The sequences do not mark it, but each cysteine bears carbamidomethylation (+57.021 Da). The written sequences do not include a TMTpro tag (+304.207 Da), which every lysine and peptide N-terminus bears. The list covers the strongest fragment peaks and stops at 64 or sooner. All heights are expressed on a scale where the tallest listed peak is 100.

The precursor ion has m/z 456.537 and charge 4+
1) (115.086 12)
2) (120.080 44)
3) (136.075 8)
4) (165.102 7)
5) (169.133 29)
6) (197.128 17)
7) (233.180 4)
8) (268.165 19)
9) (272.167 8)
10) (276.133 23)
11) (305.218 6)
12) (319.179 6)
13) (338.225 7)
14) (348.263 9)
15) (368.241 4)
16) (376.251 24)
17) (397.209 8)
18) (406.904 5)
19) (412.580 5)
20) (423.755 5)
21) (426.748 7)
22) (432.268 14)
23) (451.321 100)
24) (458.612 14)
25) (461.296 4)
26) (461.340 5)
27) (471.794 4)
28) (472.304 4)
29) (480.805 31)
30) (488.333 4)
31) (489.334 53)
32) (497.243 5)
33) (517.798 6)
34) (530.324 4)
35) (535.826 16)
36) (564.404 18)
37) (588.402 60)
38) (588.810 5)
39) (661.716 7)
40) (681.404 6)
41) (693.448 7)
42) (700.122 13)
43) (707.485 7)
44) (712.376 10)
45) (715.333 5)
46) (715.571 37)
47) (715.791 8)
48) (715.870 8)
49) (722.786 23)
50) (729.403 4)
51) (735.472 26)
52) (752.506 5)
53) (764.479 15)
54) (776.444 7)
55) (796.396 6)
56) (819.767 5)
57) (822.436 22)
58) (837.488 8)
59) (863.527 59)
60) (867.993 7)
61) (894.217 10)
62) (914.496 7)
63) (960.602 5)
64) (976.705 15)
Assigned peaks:
mz,ion
451.321,y1 +K
564.404,y2 +L
693.448,y3 +E
764.479,y4 +A
480.805,y6++ +PV
376.251,b1 +A
489.334,b2 +L
588.402,b3 +V
735.472,b4 +F
863.527,b5 +Q
338.225,y3-H2O++
471.794,y6-H2O++
535.826,y7-H2O++
461.340,a2
169.133,int PV-CO
197.128,int PV
268.165,int PVA
276.133,int FQ
397.209,int PVAE
120.080,imm. F
Best match: ALVFQPVAELK, near certain
PTMs: only the fixed ones
Calculated monoisotopic mass: 1822.1214 Da
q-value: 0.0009
Species: Homo sapiens
Measured neutral mass: 1822.119 Da
Residues the ladder does not order: P6-V7

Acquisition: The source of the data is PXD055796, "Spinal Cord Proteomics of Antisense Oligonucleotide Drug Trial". organism=Homo sapiens. Conditions of this sample: run type: fraction series; material: spinal cord tissue; extract: high-pH reversed-phase peptide fraction; fraction: 25. enzyme=trypsin. Spectra from Orbitrap Astral, fragmentation method HCD.